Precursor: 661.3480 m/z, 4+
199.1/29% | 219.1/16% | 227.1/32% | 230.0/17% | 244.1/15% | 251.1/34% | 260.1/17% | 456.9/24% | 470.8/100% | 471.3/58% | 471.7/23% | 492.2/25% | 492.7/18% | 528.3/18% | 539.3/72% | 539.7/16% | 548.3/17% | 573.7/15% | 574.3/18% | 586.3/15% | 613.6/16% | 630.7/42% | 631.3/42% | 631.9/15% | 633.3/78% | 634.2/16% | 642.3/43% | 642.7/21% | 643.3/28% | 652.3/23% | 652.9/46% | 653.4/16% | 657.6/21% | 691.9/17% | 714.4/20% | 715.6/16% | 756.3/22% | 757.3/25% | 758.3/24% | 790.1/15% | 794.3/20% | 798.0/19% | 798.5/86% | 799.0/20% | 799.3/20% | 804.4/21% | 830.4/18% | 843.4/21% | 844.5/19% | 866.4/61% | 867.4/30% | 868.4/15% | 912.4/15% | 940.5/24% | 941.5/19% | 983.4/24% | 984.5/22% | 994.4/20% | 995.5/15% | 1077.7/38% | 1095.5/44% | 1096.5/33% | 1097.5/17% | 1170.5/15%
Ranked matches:
1. LHGVRDYAAYNVLDDPELRQGIK: near certain
Mods: none
Precursor error: +0.6 ppm
Bonds covered: 12 of 22
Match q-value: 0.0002
Protein match: Glutaredoxin-related protein 5, mitochondrial (GLRX5, Q86SX6)
Position in protein: 79-101
Species: Homo sapiens
Measured neutral mass: 2641.363 Da
Assigned peaks:
251.1,b2
260.1,y2
456.9,b8^2
470.8,y8^2
492.2,b9^2
528.3,y9^2
573.7,b10^2
630.7,b11^2
642.3,y11^2
691.9,y12^2
714.4,y6
794.3,b14^2
798.5,y21^3
830.4,y14^2
843.4,y7
866.4,y15^2
912.4,b8
940.5,y8
983.4,b9
1170.5,y10

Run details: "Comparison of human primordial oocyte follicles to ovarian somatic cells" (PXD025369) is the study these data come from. The biological material was derived from Homo sapiens. The sample: clinical group: ovarian surgery patients. The peptides result from digestion with trypsin. The fragmentation method was HCD, and the measurements were made on Orbitrap Eclipse. Expect fragment mass errors of up to 0.5 m/z.